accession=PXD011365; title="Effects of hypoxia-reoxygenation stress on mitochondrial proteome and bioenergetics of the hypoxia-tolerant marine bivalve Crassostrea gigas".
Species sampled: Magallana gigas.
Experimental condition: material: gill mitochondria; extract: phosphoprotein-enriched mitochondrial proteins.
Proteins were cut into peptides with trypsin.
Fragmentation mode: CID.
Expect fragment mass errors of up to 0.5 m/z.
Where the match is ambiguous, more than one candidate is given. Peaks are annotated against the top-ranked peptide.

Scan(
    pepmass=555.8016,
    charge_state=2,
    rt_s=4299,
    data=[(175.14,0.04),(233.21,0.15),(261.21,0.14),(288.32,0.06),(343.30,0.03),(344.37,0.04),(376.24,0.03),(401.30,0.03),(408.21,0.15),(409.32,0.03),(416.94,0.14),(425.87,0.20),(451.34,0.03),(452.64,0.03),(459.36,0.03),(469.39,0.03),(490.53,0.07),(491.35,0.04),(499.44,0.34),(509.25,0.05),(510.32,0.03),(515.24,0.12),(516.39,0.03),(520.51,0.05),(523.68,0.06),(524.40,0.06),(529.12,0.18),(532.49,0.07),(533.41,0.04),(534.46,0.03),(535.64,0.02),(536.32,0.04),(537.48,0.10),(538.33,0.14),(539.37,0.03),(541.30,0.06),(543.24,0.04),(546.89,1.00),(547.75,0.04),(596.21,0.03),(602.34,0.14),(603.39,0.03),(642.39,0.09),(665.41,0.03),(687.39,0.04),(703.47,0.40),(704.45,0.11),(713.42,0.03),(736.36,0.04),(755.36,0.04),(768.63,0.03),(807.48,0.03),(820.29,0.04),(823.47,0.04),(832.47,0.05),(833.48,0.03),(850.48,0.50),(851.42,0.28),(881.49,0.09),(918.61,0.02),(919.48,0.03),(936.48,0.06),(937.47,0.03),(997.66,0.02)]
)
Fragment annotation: y1 175.14, a2 233.21, b2 261.21, y2 288.32, y3 401.30, b3 408.21, b3 M+1 409.32, y7-H2O++ 416.94, y7++ 425.87, y8++ 499.44, b4 509.25, y4 515.24, y4 M+1 516.39, precursor-H2O++ 546.89, b5 596.21, y5 602.34, y5 M+1 603.39, y6 703.47, y6 M+1 704.45, b7 823.47, y7-H2O 832.47, y7 850.48, y7 M+1 851.42, b8-NH3 919.48, b8 936.48, b8 M+1 937.47, y8 997.66
Interpretation: IFM(+15.99)TSNLIR
Probability: 99%
Modifications: oxidation on M3 | Mass error: -1.5 ppm | Bond coverage: 8 of 8 | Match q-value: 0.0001 | Neutral mass: 1109.589 Da